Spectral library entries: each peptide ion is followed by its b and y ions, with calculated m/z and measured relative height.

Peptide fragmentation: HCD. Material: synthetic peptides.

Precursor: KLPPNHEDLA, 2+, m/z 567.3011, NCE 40
203.1390 [11] y2
242.1863 [25] b2
446.7116 [14] y8(2+)
447.2086 [10] y4
466.2352 [5] b8(2+)
584.2675 [20] y5
698.3104 [8] y6
795.3632 [26] y7
892.4159 [100] y8
931.4632 [2] b8
1005.5000 [2] y9

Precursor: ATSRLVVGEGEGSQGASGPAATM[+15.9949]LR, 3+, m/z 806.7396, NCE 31
173.0921 [3] b2
175.1190 [15] y1
288.2030 [9] y2
388.2102 [57] y7(2+)
416.2252 [11] b4
416.7209 [13] y8(2+)
435.2384 [11] y3
457.2587 [2] b9(2+)
460.2369 [4] y9(2+)
485.7694 [4] b10(2+)
529.3093 [11] b5
536.2861 [41] y4
550.2908 [7] b11(2+)
578.8015 [6] b12(2+)
588.2955 [3] y12(2+)
607.3232 [36] y5
622.3175 [7] b13(2+)
628.3777 [63] b6
660.3223 [3] y14(2+)
678.3604 [24] y6
714.8575 [33] b15(2+)
727.4461 [100] b7
750.3761 [4] b16(2+)
775.4131 [75] y7
784.4676 [18] b8
832.4346 [75] y8
913.5101 [50] b9
919.4666 [87] y9
970.5316 [18] b10
990.5037 [19] y10
992.4902 [3] b22(2+)
1047.5251 [52] y11
1099.5742 [35] b11
1123.5634 [2] y23(2+)
1156.5957 [18] b12
1175.5837 [8] y12
1243.6277 [19] b13
1262.6157 [2] y13
1319.6372 [4] y14
1371.6863 [10] b14
1428.7078 [5] b15
1499.7449 [5] b16
1586.7769 [3] b17
1643.7983 [4] b18

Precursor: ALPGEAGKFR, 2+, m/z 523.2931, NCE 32
175.1190 [1] y1
185.1284 [4] b2
289.6741 [1] y5(2+)
322.1874 [1] y2
354.1954 [1] y6(2+)
382.7061 [4] y7(2+)
431.2325 [100] y8(2+)
450.2823 [1] y3
487.7745 [2] y9(2+)
507.3038 [5] y4
578.3409 [6] y5
707.3835 [4] y6
764.4050 [12] y7
861.4577 [21] y8

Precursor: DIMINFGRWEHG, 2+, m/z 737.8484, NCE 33
213.0982 [57] y2
229.1183 [100] b2
342.1408 [6] y3
360.1588 [58] b3
473.2428 [6] b4
501.7307 [13] y8(2+)
558.2727 [12] y9(2+)
587.2858 [5] b5
623.7929 [30] y10(2+)
700.3324 [6] b11(2+)
741.3427 [26] y6
888.4111 [26] y7
947.4767 [6] b8
1002.4540 [67] y8
1115.5381 [31] y9
1246.5786 [17] y10

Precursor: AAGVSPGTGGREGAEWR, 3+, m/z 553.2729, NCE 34
143.0815 [14] b2
175.1190 [7] y1
200.1030 [20] b3
299.1714 [3] b4
361.1983 [29] y2
386.2034 [2] b5
452.2252 [1] y7(2+)
480.7359 [1] y8(2+)
490.2408 [1] y3
509.2467 [3] y9(2+)
559.7705 [4] y10(2+)
561.2780 [1] y4
588.2812 [15] y11(2+)
618.2994 [4] y5
636.8076 [76] y12(2+)
641.3253 [1] b8
649.3102 [1] b15(2+)
680.3237 [100] y13(2+)
729.8578 [9] y14(2+)
742.3499 [1] b16(2+)
747.3420 [2] y6
758.3686 [61] y15(2+)
793.8871 [6] y16(2+)

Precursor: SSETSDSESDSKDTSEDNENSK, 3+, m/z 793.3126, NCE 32
234.1448 [53] y2
591.2733 [60] y5
677.2919 [65] y12(2+)
778.3214 [57] y14(2+)
835.3428 [44] y7
842.8427 [57] y15(2+)
886.3586 [100] y16(2+)
922.3748 [49] y8
943.8721 [68] y17(2+)
987.3881 [95] y18(2+)
1023.4225 [43] y9
1138.4495 [45] y10
1353.5764 [61] y12

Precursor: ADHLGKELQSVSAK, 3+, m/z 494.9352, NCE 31
147.1128 [98] y1
187.0713 [22] b2
218.1499 [17] y2
219.1108 [26] b4(2+)
305.1819 [32] y3
311.6690 [14] b6(2+)
324.1302 [100] b3
376.1903 [16] b7(2+)
432.7323 [14] b8(2+)
437.2143 [23] b4
491.2824 [90] y5
523.7957 [91] y10(2+)
580.3377 [61] y11(2+)
619.3409 [62] y6
633.3279 [17] b12(2+)
648.8671 [22] y12(2+)
732.4250 [35] y7
751.3734 [24] b7
861.4677 [19] y8

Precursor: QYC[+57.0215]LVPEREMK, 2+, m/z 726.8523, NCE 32
147.1128 [4] y1
278.1533 [5] y2
292.1292 [8] b2
395.1998 [3] y6(2+)
444.7340 [1] y7(2+)
452.1598 [13] b3
563.2970 [6] y4
565.2439 [6] b4
581.2914 [4] y9(2+)
653.7996 [5] b10(2+)
662.8231 [3] y10(2+)
664.3123 [2] b5
692.3396 [1] y5
789.3923 [100] y6
888.4608 [23] y7
1001.5448 [15] y8
1161.5754 [25] y9
1175.5514 [2] b9
1306.5918 [2] b10
1324.6388 [3] y10

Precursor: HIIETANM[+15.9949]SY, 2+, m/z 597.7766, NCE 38
182.0812 [68] y1
251.1503 [100] b2
269.1132 [35] y2
297.6659 [2] b5(2+)
333.1845 [2] b6(2+)
364.2343 [33] b3
463.7237 [10] b8(2+)
493.2769 [35] b4
594.3246 [31] b5
665.3617 [41] b6
779.4046 [53] b7
926.4400 [3] b8